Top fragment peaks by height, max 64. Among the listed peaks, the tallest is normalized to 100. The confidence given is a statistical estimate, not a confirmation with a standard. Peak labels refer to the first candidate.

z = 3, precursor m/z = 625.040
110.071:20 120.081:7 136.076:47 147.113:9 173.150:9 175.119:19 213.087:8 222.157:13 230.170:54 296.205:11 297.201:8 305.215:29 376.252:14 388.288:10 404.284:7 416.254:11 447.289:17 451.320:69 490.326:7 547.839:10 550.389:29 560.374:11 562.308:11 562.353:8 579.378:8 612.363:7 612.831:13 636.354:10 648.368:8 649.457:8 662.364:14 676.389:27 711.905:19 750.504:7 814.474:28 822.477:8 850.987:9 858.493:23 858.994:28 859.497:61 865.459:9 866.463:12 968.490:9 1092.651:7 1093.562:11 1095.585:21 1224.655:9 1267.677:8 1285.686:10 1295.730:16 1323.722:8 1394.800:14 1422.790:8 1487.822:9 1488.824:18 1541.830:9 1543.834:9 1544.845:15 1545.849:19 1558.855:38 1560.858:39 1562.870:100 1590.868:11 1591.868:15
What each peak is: 136.08 [imm(Y)]; 305.22 [whole tag]; 376.25 [b(1)]; 416.25 [b(5) 2+]; 447.29 [b(2)]; 451.32 [y(1)]; 550.39 [y(2)]; 560.37 [b(3)]; 562.31 [b(7) 2+]; 612.83 [b(8) 2+]; 648.37 [y(8)-H2O 2+]; 649.46 [y(3)]; 662.36 [b(9) 2+]; 711.91 [b(10) 2+]; 750.50 [y(4)]; 814.47 [b(5)-NH3]; 1224.66 [b(8)]; 1295.73 [y(8)-H2O]; 1323.72 [b(9)]; 1394.80 [a(10)]; 1422.79 [b(10)]
Call: [TMTpro]-AALRDYETVVK[TMTpro]
Confidence: high
Not ruled out: none
PTMs: a TMTpro tag on the N-terminus and a TMTpro tag on K11 | Formula: C72[13C]14H143N17[15N]4O24 | Share of listed intensity explained: 34% | Cleavages seen: 8 of 10 | Taxon: Homo sapiens | Observed mass: 1872.098 Da

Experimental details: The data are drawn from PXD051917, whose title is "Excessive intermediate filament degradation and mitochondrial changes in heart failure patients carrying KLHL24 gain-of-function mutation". The sample was taken from Homo sapiens. Protease used: trypsin. Recorded with HCD fragmentation (instrument: Orbitrap Exploris 480).